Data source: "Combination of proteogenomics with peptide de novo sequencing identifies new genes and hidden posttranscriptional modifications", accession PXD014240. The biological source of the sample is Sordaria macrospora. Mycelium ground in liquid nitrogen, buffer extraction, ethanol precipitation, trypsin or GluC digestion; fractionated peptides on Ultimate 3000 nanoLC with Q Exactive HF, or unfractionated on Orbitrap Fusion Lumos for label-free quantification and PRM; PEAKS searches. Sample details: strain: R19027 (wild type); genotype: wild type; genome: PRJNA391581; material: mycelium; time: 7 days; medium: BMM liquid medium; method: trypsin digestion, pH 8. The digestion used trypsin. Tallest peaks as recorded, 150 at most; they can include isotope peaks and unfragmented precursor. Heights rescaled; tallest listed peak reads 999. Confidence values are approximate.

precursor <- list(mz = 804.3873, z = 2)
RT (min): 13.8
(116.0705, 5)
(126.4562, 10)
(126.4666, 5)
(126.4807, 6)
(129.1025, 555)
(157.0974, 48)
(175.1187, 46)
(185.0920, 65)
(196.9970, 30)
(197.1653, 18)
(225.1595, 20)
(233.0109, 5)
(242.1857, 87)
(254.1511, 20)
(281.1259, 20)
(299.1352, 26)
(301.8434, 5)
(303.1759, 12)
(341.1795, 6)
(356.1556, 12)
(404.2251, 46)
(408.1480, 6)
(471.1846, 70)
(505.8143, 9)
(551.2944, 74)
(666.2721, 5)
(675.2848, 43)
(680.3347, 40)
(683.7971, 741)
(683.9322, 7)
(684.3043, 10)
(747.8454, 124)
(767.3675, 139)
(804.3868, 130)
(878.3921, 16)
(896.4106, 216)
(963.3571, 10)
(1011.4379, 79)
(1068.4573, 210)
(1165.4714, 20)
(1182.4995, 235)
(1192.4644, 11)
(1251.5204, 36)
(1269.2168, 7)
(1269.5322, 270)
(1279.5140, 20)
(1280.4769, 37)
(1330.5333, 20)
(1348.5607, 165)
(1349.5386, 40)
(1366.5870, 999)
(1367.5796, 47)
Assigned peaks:
ion	m/z
int(PS-CO)	157.10
y1	175.12
int(PS)	185.09
b2-NH3	225.16
b2	242.19
int(PSN-H2O)	281.13
int(PSN)	299.14
y2	303.18
int(PSNG)	356.16
y3	404.23
int(PSNGD)	471.18
y4	551.29
y12-NH3²⁺	675.28
y5	680.33
y12²⁺	683.80
y12²⁺ iso1	684.30
y13²⁺	747.85
y6	767.37
p²⁺	804.39
y7-H2O	878.39
y7	896.41
y8	1011.44
y9	1068.46
y10-NH3	1165.47
y10	1182.50
y11-H2O	1251.52
y11	1269.53
y12	1366.59
y12 iso1	1367.58
Rank 1: LKPSNGDESEFTQR - very high, 99%
Mods: none
Calculated monoisotopic mass: 1606.7587 Da
Precursor error: +0.8 ppm
Intensity explained: 79%
Protein match: UTP--glucose-1-phosphate uridylyltransferase (SMACR_04810, A0A8S8ZWD4)
Position in protein: 13-26
Species: Sordaria macrospora